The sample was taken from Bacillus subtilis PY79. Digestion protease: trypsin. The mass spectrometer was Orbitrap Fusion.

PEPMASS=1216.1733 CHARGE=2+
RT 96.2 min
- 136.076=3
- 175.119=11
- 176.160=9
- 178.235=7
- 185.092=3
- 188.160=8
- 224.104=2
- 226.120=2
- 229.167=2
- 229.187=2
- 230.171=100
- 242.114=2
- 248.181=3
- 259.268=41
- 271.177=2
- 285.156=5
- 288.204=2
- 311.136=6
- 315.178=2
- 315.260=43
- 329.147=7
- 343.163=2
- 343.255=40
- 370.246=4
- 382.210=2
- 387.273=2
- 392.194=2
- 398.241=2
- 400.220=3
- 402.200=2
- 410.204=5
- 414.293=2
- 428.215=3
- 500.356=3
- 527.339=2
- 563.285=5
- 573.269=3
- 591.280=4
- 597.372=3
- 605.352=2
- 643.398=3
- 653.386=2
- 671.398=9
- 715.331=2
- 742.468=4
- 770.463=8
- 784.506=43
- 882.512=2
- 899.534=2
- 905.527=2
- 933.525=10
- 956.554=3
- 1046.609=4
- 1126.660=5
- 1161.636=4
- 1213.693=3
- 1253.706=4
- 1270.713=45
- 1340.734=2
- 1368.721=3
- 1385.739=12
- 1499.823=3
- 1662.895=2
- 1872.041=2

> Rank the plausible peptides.
(tmt)-IPSGSVYIDGSGIGDIGNIVLR, secure, 99%

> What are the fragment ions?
[(175.119, "y1"), (288.204, "y2"), (387.273, "y3"), (500.356, "y4"), (784.506, "y7"), (899.534, "y8"), (956.554, "y9"), (1126.660, "y11"), (1213.693, "y12"), (1270.713, "y13"), (1385.739, "y14"), (343.255, "b1"), (527.339, "b3"), (671.398, "b5"), (770.463, "b6"), (933.525, "b7"), (1046.609, "b8"), (1161.636, "b9"), (271.177, "y2-NH3"), (370.246, "y3-NH3"), (597.372, "y5-NH3"), (882.512, "y8-NH3"), (1368.721, "y14-NH3"), (653.386, "b5-H2O"), (315.260, "a1"), (643.398, "a5"), (742.468, "a6"), (905.527, "a7"), (185.092, "internal PS"), (224.104, "internal PSG-H2O"), (242.114, "internal PSG"), (285.156, "internal IGN"), (329.147, "internal PSGS"), (343.163, "internal GIGD"), (398.241, "internal IGNI"), (428.215, "internal PSGSV"), (591.280, "internal PSGSVY"), (136.076, "immonium Y"), (230.171, "cleaved tag")]

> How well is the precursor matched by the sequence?
Taking 1216.1733 as the calculated m/z, the error equals 0.0 ppm.

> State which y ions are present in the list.
y1, y2, y3, y4, y7, y8, y9, y11, y12, y13 and y14.

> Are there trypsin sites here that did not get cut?
Missed cleavages: none.

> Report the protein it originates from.
Ribonuclease J1 (rnjA, Q45493), residues 435 to 456.